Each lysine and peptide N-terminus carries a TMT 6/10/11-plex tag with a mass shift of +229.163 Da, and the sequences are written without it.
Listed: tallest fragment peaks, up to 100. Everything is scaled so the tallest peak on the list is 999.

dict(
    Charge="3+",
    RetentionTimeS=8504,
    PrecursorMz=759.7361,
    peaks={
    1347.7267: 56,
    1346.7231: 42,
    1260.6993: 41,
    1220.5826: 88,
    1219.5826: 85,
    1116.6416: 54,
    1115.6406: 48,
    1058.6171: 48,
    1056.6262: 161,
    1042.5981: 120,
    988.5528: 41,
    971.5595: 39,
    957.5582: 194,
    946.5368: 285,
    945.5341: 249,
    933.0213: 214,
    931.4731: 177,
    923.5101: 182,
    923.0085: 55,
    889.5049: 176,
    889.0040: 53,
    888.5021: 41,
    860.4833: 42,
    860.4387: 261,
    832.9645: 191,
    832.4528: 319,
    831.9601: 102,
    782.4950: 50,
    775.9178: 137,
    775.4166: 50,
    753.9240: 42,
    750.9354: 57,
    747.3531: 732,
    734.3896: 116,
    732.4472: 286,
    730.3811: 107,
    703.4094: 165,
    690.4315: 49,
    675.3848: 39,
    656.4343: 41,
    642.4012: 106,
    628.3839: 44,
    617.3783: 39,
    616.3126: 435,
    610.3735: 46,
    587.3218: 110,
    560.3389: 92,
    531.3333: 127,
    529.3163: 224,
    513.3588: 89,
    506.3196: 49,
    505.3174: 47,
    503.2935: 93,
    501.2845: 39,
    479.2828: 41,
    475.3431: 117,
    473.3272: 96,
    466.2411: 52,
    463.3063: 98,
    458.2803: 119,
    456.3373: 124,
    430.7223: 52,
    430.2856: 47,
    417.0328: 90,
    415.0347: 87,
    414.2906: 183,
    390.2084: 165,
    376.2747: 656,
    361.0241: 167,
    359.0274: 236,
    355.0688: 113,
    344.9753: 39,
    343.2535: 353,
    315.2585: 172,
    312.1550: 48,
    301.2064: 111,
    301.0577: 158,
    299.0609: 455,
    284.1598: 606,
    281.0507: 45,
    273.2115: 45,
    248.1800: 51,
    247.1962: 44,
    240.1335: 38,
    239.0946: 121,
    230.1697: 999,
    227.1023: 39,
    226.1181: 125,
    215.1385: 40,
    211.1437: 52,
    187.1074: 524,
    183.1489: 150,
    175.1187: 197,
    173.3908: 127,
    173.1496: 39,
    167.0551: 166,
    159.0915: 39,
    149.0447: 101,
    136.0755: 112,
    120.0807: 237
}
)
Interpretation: GVDDMIASGSGILESLISQR (99%)
PTMs: only the fixed ones
Molecular formula: C93[13C]4H166N25[15N]O34S
Protein match: Probable Golgi SNAP receptor complex member 2 (Membrin, Q9VRL2)
Residues: 139-158
Neutral mass: 2276.186 Da
Order not shown by the fragments: G1-D3, S8-S10, S15-L16, S18-Q19
Peak identities: y1 175.12, whole tag 230.17, y3 390.21, b3 501.28, y4 503.29, b4 616.31, y6 703.41, b5 747.35, y7 832.45, b6 860.44, b7 931.47, y8 945.53, y8 M+1 946.54, y9 1058.62, y10 1115.64, y10 M+1 1116.64, b11 1219.58, b11 M+1 1220.58, y13 1346.72, y13 M+1 1347.73

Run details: Origin (species): Drosophila melanogaster. The proteins had been digested by trypsin. Acquisition details: instrument Orbitrap Fusion, fragmentation HCD.